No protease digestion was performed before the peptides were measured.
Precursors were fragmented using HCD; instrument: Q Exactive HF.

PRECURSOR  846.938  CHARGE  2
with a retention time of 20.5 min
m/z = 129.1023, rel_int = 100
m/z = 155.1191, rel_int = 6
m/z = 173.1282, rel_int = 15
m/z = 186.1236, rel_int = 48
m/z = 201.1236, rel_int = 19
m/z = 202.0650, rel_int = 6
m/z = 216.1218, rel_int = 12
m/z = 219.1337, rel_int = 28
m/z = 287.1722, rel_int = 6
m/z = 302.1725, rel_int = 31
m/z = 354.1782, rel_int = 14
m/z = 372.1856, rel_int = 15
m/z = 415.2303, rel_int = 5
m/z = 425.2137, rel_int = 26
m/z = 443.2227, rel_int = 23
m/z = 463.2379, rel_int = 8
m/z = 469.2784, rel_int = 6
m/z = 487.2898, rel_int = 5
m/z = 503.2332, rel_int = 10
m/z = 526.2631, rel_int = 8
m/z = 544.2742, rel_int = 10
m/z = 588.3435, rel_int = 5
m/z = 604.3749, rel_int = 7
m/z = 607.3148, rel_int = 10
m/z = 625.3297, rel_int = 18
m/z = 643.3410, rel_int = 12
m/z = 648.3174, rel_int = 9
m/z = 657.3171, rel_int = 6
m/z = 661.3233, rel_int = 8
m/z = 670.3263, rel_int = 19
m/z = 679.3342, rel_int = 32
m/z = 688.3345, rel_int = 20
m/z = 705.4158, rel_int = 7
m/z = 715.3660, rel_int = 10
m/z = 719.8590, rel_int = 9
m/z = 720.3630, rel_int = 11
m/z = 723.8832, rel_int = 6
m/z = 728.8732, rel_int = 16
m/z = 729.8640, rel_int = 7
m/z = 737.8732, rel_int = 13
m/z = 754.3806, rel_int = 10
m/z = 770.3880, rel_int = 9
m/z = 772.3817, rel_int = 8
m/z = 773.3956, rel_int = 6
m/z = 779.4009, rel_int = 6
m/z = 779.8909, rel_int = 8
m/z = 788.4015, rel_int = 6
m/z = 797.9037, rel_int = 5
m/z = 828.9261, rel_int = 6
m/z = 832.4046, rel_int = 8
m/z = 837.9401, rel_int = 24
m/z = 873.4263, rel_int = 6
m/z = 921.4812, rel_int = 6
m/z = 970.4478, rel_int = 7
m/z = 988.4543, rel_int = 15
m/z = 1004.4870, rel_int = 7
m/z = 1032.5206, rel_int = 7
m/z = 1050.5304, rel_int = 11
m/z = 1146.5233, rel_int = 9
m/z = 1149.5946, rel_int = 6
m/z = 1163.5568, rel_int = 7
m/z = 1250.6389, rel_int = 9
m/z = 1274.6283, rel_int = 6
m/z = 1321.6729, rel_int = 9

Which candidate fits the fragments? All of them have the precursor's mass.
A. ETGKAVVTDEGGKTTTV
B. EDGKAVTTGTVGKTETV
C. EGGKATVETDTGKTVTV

C
How many b and y ions match? 4 for A, 3 for B and 20 for C.

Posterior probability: 99%
Identified fragments: 186.1236 = int GK; 201.1236 = y2-H2O; 219.1337 = y2; 287.1722 = int TGK; 302.1725 = int TVT; 354.1782 = b4-H2O; 372.1856 = b4; 415.2303 = a5; 425.2137 = b5-H2O; 443.2227 = b5; 526.2631 = b6-H2O; 544.2742 = b6; 604.3749 = y6; 625.3297 = b7-H2O; 643.3410 = b7; 679.3342 = b14-H2O(2+); 688.3345 = b14(2+); 705.4158 = y7; 728.8732 = b15-H2O(2+); 737.8732 = b15(2+); 754.3806 = b8-H2O; 772.3817 = b8; 773.3956 = y16-H2O(2+); 779.4009 = b16-H2O(2+); 779.8909 = b16-NH3(2+); 788.4015 = b16(2+); 837.9401 = p-H2O(2+); 873.4263 = b9; 921.4812 = y9; 970.4478 = b10-H2O; 988.4543 = b10; 1032.5206 = y10-H2O; 1050.5304 = y10; 1146.5233 = b12; 1149.5946 = y11; 1250.6389 = y12; 1274.6283 = b13; 1321.6729 = y13